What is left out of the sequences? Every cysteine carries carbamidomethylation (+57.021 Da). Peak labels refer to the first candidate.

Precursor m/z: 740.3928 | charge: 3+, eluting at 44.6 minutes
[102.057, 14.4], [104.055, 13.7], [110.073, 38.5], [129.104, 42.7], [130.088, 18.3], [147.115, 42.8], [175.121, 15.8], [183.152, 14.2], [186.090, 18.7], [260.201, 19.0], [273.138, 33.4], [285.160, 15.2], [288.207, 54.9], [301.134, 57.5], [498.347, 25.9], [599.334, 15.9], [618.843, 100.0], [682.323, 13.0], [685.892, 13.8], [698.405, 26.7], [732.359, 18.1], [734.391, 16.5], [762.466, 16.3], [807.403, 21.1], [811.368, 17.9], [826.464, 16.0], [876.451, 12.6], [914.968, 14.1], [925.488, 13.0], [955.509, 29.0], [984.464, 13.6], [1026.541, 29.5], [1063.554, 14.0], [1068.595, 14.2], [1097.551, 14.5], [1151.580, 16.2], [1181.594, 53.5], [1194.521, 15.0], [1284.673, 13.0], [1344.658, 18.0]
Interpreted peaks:
immonium E	102.057
immonium M	104.055
y1-H2O	129.104
y1-NH3	130.088
y1	147.115
y2	260.201
internal-GIN	285.160
b6	599.334
b7	698.405
precursor-H2O^3+	734.391
y7	807.403
b8	826.464
b17^2+	914.968
b9	955.509
b10	1068.595
y10	1151.580
b12	1284.673
Peptide candidates:
1) RAGINSVQELTDKSEAEMIK (confident)
Mods: none | Intensity explained: 36% | Cleavages seen: 10 of 19 | Measured neutral mass: 2218.157 Da

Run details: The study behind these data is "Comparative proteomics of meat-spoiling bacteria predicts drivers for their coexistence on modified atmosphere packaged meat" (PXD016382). Experimental condition: material: bacterial cells; medium: meat simulation medium; time: exponential growth phase. The protease here was trypsin. Spectra were recorded on Q Exactive HF-X using HCD fragmentation.